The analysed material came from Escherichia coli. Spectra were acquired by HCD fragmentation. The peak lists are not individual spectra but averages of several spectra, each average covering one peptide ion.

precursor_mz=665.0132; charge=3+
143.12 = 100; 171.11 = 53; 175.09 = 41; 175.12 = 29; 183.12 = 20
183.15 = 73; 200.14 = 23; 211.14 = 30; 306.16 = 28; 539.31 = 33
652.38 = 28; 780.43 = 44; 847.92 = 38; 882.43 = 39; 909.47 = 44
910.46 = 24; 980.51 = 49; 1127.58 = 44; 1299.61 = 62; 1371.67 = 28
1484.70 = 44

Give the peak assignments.
143.12 a2 | 171.11 b2 | 175.12 y1 | 183.15 int. PI-CO | 200.14 a3 | 211.14 int. PI | 652.38 y5 | 780.43 y6 | 847.92 y15++ | 909.47 y7 | 980.51 y8 | 1127.58 y9 | 1299.61 y11 | 1484.70 y13

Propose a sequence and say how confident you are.
AVGAPINAGDFAEQINHIR - almost certain